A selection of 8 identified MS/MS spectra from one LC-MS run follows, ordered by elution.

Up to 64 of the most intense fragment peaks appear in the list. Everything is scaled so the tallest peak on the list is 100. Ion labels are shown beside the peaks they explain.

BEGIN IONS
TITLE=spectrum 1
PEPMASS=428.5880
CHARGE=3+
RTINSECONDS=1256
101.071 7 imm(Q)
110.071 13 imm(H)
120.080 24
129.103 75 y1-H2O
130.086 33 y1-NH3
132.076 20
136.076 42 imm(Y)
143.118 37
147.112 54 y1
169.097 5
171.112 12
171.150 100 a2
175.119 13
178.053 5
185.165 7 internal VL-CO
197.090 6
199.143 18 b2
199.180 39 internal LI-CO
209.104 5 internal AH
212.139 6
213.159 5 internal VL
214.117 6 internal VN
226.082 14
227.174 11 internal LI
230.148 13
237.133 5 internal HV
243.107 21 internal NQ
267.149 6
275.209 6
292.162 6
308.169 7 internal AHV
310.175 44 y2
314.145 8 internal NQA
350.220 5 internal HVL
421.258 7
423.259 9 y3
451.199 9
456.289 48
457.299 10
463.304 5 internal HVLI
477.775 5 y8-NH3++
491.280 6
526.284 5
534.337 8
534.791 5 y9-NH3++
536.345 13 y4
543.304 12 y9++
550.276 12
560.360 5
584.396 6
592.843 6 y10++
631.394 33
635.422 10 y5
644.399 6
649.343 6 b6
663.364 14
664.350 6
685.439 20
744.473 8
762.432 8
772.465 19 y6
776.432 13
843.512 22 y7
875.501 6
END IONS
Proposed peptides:
1. VVNQAHVLIYK (confidence 99%)
Modifications: none

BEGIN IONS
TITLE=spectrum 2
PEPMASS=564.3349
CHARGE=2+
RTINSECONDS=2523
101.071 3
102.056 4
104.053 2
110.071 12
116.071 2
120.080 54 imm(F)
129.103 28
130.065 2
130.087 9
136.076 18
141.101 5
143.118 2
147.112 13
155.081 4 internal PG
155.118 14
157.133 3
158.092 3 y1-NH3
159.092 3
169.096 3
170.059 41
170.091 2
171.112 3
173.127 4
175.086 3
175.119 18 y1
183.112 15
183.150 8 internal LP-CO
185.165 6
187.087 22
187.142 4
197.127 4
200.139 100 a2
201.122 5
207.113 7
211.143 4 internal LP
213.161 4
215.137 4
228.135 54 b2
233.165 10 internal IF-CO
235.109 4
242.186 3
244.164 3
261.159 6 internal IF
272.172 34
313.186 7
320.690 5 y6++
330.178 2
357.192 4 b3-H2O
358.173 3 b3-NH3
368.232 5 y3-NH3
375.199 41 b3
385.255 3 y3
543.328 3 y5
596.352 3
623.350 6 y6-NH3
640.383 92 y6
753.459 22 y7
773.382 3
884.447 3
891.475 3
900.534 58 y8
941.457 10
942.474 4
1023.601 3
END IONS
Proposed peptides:
1. NIFLPGTPIR (confidence 99%)
Modifications: none

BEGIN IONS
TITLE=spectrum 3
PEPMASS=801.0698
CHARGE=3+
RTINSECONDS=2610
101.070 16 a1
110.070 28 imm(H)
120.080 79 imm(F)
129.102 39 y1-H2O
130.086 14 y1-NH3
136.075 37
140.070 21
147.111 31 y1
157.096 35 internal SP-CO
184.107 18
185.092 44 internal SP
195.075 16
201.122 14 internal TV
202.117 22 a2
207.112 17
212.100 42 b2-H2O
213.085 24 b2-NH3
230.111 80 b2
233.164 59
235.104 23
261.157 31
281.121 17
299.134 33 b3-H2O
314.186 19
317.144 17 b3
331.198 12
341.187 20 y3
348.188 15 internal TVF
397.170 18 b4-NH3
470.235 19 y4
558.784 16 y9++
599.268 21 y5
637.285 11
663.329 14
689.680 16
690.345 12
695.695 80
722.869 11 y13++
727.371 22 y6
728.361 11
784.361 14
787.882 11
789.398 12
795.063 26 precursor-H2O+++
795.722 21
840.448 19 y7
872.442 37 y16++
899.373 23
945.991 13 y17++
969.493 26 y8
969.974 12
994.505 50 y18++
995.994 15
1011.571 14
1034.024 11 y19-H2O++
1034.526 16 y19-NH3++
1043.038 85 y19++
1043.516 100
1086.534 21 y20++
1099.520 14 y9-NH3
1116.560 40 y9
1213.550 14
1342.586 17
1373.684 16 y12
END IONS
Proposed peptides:
1. QTSPPFGLEAGTVFELKEEGHK (confidence 99%)
Modifications: none

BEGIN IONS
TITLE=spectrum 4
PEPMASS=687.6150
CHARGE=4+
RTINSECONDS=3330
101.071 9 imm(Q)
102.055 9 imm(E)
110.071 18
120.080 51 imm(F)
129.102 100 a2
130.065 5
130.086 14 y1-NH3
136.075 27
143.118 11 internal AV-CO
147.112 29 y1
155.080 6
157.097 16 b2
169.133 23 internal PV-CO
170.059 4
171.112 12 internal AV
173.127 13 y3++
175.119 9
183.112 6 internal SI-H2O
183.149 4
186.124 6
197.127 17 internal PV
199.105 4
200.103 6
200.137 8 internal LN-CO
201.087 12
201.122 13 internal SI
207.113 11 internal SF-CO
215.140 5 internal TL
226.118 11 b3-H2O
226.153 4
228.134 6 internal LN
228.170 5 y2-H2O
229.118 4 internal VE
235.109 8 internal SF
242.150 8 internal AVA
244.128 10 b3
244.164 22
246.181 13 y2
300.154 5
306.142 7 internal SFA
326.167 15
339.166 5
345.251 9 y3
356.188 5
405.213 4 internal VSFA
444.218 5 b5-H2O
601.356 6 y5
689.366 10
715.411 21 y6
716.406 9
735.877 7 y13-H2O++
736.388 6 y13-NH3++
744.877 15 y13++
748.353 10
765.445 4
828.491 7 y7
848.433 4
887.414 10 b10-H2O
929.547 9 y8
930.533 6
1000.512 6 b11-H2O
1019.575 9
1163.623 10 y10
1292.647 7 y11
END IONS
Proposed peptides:
1. GVSFAVADASILGAPVESM[Oxidation]TLNQQVVK (confidence 90%)
Modifications: oxidation on M19

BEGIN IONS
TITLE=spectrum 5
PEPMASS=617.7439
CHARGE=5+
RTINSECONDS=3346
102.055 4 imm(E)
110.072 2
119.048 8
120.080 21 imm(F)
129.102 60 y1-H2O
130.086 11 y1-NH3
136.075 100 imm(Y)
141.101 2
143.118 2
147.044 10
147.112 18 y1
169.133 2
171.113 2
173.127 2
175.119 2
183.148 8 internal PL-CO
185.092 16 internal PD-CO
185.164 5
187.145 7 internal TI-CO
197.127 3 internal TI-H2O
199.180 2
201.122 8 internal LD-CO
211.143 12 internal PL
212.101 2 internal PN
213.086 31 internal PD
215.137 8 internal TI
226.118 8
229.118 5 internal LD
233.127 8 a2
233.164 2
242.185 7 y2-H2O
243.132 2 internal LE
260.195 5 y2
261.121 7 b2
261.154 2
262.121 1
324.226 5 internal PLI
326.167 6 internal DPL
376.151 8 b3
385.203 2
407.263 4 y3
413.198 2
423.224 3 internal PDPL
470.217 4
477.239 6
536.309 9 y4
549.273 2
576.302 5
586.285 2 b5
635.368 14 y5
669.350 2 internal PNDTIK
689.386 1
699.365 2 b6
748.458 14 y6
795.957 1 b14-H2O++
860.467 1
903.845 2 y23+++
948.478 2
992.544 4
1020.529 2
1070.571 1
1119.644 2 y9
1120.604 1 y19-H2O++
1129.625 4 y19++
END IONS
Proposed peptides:
1. YPDPLIKPNDTIKLDLEENKIVEFIK (confidence 90%)
Modifications: none

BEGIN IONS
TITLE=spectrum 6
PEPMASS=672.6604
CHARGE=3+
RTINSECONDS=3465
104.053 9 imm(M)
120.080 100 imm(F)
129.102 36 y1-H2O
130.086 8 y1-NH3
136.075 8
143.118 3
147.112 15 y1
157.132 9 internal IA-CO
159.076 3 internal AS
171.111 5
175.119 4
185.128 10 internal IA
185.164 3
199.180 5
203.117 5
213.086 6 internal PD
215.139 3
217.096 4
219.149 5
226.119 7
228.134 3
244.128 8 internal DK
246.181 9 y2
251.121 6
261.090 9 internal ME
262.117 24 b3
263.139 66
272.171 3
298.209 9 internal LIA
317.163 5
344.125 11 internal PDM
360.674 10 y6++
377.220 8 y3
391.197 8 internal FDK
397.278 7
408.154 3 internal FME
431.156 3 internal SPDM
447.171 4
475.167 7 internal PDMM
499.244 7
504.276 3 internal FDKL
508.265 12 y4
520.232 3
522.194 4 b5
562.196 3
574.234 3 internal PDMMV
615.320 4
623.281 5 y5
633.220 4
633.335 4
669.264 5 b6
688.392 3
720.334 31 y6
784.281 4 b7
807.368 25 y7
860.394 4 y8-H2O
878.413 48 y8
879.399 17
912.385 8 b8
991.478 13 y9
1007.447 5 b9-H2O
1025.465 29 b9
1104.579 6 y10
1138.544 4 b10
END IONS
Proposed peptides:
1. GGFMEFDKLIASPDMMVK (confidence 99%)
Modifications: none

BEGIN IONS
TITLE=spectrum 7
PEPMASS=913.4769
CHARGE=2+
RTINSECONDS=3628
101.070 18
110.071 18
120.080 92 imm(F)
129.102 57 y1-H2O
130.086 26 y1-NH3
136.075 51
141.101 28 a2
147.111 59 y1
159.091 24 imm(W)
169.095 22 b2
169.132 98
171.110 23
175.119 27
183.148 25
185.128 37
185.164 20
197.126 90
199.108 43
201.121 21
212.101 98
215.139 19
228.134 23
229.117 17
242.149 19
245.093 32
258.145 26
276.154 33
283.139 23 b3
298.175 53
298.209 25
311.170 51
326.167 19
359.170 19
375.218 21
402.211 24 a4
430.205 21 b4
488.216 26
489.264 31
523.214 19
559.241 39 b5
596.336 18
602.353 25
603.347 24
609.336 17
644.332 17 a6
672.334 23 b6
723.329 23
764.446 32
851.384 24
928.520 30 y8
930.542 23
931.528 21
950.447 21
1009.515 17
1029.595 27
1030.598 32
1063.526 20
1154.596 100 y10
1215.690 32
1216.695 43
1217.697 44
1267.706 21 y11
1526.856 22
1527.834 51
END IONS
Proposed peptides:
1. APNFELPEPLTGNLWK (confidence 90%)
Modifications: none

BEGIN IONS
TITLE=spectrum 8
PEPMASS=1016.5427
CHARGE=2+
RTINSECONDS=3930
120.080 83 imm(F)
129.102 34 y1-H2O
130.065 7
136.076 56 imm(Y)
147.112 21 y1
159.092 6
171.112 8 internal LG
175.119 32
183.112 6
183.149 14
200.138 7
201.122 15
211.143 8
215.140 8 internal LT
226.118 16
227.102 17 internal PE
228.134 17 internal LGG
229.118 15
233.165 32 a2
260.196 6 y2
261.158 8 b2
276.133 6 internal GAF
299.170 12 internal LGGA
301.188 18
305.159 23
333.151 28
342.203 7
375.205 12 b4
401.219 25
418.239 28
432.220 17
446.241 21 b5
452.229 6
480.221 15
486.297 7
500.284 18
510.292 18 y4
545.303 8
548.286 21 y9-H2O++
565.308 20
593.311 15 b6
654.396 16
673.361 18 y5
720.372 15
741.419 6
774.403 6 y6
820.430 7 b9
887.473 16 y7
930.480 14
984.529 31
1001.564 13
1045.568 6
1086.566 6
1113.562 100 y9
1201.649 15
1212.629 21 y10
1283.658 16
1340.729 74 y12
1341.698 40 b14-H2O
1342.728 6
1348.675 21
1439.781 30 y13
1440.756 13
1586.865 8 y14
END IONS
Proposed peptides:
1. FLGGAFVGAVPELTYSYLK (confidence 99%)
Modifications: none

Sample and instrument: In terms of species, the sample is from Arabidopsis thaliana. Sample conditions: strain: Col-0; material: seedling nuclei; time: 15-day-old seedlings; medium: MS medium with 1% sucrose; extract: nuclear protein extract. Digestion of the proteins employed trypsin. Instrument for these spectra: Q Exactive Plus.